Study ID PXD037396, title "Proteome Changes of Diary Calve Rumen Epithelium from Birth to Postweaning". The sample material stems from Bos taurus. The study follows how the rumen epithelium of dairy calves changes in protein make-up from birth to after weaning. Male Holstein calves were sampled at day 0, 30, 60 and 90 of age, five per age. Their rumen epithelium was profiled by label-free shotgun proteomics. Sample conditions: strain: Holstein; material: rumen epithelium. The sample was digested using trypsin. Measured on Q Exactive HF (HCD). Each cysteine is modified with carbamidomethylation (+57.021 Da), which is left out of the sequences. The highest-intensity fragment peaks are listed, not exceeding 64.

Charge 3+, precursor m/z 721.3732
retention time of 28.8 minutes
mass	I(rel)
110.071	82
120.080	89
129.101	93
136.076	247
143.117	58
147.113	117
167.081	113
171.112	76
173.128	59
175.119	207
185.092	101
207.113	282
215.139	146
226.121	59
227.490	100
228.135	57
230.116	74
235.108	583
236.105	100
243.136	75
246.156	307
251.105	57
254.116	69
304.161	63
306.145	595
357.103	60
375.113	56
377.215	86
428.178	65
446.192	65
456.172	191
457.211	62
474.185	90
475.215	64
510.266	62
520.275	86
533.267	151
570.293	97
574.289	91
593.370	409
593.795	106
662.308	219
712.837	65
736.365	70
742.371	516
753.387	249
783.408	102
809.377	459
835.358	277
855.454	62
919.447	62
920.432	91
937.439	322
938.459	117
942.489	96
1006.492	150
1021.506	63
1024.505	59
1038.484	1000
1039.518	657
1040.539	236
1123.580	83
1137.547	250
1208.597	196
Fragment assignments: 742.371 is y8, 753.387 is b7, 1208.597 is y13-NH3, 1006.492 is b10-H2O, 147.113 is y1, 942.489 is y10, 129.101 is y1-H2O, 920.432 is b9-NH3, 574.289 is y6, 520.275 is y11²⁺, 1123.580 is b11, 736.365 is b7-NH3, 855.454 is y9, 919.447 is b9-H2O, 1024.505 is b10, 226.121 is b2-H2O
Best hit: DKPQANVPSSVPSLPAGSGPEK
Confidence: 0.90
PTMs: none | Elemental formula: C93H152N26O33 | Calculated monoisotopic mass: 2161.1015 Da | Precursor mass error: -1.7 ppm | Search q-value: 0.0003 | Order not fixed by the main ion series: D1-V7, P8-S10, P15-A16, G17-E21
Probable second peptide in the scan: YAAVTQFEATDAR/2 at m/z 721.85, with 175.119 is y1, 235.108 is b2, 246.156 is y2, 306.145 is b3, 533.267 is y5, 662.308 is y6, 809.377 is y7, 937.439 is y8, 1038.484 is y9, 1137.547 is y10